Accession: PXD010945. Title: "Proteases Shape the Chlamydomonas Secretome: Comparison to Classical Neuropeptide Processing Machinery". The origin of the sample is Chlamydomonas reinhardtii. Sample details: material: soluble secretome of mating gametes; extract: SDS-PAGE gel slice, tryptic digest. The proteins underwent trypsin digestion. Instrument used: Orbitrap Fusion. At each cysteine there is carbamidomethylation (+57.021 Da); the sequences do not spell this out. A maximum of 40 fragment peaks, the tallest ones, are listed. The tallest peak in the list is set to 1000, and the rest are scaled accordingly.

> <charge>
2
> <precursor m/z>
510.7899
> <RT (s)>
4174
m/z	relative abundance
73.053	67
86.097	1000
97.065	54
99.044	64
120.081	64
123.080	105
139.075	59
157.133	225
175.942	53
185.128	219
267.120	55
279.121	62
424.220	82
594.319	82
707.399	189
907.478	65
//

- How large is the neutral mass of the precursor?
  Using (m/z − 1.00728) × 2, the mass is 1019.565 Da.

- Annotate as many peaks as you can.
  86.10 immonium L/I
157.13 a2+
185.13 b2+
424.22 y3+
594.32 y5+
707.40 y6+
907.48 y8+

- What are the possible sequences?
  IAELGLYNK
Certainty: 99%
Other contenders: none close

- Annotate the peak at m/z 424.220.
  What appears at m/z 424.220 is y3+, namely the last 3 residues (YNK), charge 1+.

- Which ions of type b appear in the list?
  b2.

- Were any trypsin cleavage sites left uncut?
  It has none.

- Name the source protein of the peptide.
  C-type lectin domain-containing protein (CHLRE_03g156200v5, A0A2K3DW16), residues 349 to 357.